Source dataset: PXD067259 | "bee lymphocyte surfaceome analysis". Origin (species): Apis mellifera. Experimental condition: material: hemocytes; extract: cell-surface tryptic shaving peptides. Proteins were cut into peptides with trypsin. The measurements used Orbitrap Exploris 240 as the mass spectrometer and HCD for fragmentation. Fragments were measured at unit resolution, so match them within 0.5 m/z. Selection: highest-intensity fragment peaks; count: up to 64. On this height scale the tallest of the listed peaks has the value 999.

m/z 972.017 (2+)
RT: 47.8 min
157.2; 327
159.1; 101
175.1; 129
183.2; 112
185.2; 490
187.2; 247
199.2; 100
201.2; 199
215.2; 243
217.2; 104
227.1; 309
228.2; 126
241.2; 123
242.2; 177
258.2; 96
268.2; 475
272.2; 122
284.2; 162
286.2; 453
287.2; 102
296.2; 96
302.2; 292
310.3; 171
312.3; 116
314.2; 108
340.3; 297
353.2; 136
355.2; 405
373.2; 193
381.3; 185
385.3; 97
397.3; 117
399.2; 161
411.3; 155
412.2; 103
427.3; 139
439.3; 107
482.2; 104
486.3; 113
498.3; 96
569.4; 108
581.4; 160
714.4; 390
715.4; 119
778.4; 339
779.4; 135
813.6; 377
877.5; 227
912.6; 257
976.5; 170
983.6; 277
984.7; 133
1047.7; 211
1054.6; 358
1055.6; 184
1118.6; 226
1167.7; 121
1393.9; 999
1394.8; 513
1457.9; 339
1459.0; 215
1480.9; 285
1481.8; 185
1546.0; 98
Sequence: AITLSPELAAVVGAEQM(ox)AR (very high)
PTMs: oxidation on M17
Monoisotopic mass: 1942.0194 Da
Protein: Upstream activation factor subunit spp27 (408520, A0A7M7R4L6)
Protein positions: 188-206
Organism: Apis mellifera
Precursor neutral mass: 1942.019 Da
Order not fixed by the main ion series: A1-I2, P6-L8, G13-A18
Peak labels: 157.2 is a2; 175.1 is y1; 185.2 is b2; 258.2 is a3; 268.2 is b3-18; 286.2 is b3; 381.3 is b4-18; 399.2 is b4; 486.3 is b5; 778.4 is y7; 779.4 is y7 isotope; 877.5 is y8; 976.5 is y9; 1047.7 is y10; 1118.6 is y11; 1457.9 is y14; 1459.0 is y14 isotope